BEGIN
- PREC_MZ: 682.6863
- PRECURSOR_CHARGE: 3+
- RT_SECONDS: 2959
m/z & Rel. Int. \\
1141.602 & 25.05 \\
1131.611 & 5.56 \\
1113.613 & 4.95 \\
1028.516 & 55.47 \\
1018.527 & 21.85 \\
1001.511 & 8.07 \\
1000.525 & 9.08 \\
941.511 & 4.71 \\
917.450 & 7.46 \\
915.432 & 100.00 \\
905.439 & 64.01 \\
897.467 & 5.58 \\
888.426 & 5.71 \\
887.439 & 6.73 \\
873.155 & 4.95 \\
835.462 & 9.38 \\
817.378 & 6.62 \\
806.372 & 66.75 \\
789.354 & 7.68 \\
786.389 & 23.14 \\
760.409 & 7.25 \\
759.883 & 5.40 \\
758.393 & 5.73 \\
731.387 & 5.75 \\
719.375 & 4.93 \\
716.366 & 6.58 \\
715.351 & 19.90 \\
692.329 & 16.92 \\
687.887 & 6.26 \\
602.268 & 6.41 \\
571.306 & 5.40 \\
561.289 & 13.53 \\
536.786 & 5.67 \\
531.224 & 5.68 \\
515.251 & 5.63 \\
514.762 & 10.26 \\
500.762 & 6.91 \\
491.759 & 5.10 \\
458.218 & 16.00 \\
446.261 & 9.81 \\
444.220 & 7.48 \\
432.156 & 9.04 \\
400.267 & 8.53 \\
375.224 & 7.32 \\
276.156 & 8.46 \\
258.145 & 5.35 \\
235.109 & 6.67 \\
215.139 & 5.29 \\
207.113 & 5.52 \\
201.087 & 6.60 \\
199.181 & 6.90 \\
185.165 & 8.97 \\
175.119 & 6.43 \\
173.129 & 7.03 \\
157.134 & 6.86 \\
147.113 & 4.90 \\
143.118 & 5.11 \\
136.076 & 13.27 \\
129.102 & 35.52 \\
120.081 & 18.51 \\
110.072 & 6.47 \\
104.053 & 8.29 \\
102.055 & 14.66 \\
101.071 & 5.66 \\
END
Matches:
* GRWDSIAELLVNMDAVEK | 0.99
Formula: C89H144N24O29S
Calculated mass: 2045.0252 Da
Precursor mass error: +5.8 ppm
Matched intensity: 72%
Bonds covered: 13 of 17
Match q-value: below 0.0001
Organism: Akkermansia muciniphila
Precursor neutral mass: 2045.037 Da
Assignments: {"147.11": "y1 +K", "276.16": "y2 +E", "375.22": "y3 +V", "446.26": "y4 +A", "561.29": "y5 +D", "692.33": "y6 +M", "806.37": "y7 +N", "905.44": "y8 +V", "1018.53": "y9 +L", "1131.61": "y10 +L", "602.27": "b5", "715.35": "b6 +I", "786.39": "b7 +A", "915.43": "b8 +E", "458.22": "b8²⁺", "1028.52": "b9 +L", "514.76": "b9²⁺", "1141.60": "b10 +L", "571.31": "b10²⁺", "129.10": "y1-H2O", "258.15": "y2-H2O", "444.22": "y8-H2O²⁺", "500.76": "y9-H2O²⁺", "758.39": "a7", "887.44": "a8", "1000.53": "a9", "1113.61": "a10", "201.09": "internal-AE", "432.16": "internal-NMDA", "102.06": "imm. E", "104.05": "imm. M"}

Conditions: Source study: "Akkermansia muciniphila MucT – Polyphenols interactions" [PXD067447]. The sample analysed here came from Akkermansia muciniphila ATCC BAA-835. The sample: strain: MucT (ATCC BAA-835); material: cells; medium: basal medium; treatment: vehicle control; time: 21 h. Digestion of the proteins employed trypsin. The mass spectrometer used was Orbitrap Exploris 480, with HCD as the fragmentation method.